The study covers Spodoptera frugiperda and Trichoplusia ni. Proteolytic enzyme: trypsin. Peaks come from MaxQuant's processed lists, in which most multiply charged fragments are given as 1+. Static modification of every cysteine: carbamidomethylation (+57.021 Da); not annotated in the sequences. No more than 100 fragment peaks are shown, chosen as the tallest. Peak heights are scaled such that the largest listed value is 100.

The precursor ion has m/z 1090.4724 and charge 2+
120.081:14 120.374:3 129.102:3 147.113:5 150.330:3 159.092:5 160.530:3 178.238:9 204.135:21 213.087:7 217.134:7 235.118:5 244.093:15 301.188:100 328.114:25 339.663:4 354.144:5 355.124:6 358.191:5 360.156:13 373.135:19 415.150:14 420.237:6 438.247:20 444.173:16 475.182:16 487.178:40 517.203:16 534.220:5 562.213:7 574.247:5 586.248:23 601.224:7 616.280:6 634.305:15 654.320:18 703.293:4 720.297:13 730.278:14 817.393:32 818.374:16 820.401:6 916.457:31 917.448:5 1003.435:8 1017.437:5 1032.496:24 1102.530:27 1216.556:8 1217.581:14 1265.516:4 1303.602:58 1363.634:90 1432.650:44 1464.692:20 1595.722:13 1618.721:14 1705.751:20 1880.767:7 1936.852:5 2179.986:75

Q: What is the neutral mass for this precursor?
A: 2178.930 Da, calculated as (m/z − 1.00728) × 2.

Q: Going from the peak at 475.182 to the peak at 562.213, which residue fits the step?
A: The gap is 87.031, which matches serine (S), residue mass 87.032.

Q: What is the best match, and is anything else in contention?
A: FPDDSWESNWVYSEHPGK
Confidence: confident

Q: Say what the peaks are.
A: imm. F (120.08), y1-H2O (129.10), y1 (147.11), imm. W (159.09), y2 (204.14), internal PD (213.09), a2 (217.13), internal HP (235.12), y3 (301.19), internal PDD (328.11), b3 (360.16), y4-H2O (420.24), y4 (438.25), b4 (475.18), internal WESN (517.20), a5 (534.22), b5 (562.21), internal PDDSW (601.22), y6 (654.32), b6-H2O (730.28), y7 (817.39), y8 (916.46), y9 (1102.53), y11 (1303.60), y12 (1432.65), y13 (1618.72), y14 (1705.75)